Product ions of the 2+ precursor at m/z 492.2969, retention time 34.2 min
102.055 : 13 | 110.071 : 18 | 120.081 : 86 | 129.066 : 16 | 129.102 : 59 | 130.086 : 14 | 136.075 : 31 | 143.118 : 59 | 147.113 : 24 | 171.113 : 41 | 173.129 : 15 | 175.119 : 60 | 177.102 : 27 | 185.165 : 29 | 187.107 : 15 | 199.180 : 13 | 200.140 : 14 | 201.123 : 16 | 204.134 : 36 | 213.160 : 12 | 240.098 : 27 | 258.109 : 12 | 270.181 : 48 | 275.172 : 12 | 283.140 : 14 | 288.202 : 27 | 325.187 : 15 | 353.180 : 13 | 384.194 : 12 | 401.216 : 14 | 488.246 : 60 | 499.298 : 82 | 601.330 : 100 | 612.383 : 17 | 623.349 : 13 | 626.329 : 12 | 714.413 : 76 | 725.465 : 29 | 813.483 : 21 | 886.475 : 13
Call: GLVILSPER
Estimated probability: 99%
Modifications: none; Chemical formula: C44H78N12O13; Calculated monoisotopic mass: 982.5811 Da; Precursor error: -1.9 ppm; Intensity explained: 46%; Organism: Equus caballus; Precursor neutral mass: 982.579 Da
Peak labels: 601.33 (y5); 714.41 (y6); 175.12 (y1); 488.25 (y4); 143.12 (a2); 270.18 (b3); 171.11 (b2); 185.17 (internal LV-CO); 813.48 (y7); 201.12 (internal LS); 173.13 (internal LS-CO); 401.22 (y3); 102.06 (imm(E)); 213.16 (internal LV)

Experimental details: Source species: Equus caballus. Sample details: material: embryo (conceptus). Proteolytic enzyme: trypsin. Spectra were acquired by HCD fragmentation; the instrument was Q Exactive HF.